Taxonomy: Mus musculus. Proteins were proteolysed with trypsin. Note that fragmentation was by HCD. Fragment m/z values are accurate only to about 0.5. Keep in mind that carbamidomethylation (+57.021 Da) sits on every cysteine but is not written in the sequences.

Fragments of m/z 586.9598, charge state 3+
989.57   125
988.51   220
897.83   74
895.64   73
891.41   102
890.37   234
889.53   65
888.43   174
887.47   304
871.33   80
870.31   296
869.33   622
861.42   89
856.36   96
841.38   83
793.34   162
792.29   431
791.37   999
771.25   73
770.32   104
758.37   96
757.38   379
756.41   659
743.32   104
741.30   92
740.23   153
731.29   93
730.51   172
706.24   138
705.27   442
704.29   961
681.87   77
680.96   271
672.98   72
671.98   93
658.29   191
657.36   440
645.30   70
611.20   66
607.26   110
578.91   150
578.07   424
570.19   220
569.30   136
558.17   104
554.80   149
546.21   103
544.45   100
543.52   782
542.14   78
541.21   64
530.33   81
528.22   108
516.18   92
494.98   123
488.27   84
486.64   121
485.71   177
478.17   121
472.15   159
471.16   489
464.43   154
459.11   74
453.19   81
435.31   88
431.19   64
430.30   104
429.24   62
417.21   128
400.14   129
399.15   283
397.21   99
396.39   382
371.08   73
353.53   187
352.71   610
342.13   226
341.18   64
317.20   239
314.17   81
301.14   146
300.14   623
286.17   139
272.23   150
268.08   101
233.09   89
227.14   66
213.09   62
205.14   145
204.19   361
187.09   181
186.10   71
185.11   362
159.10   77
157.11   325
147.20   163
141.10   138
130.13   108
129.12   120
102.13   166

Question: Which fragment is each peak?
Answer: 478.17 = y(4) | 607.26 = y(5) | 704.29 = y(6) | 352.71 = y(6)²⁺ | 791.37 = y(7) | 396.39 = y(7)²⁺ | 890.37 = y(8) | 680.96 = y(12)²⁺ | 730.51 = y(13)²⁺ | 300.14 = b(2) | 399.15 = b(3) | 611.20 = b(5) | 740.23 = b(6) | 869.33 = b(7) | 435.31 = b(7)²⁺ | 528.22 = b(9)²⁺ | 159.10 = imm(W) | 705.27 = y(6) M+1 | 741.30 = b(6) M+1 | 792.29 = y(7) M+1 | 870.31 = b(7) M+1 | 891.41 = y(8) M+1

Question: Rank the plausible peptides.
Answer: LWVPDEEVSPETMVK
Match probability: 0.99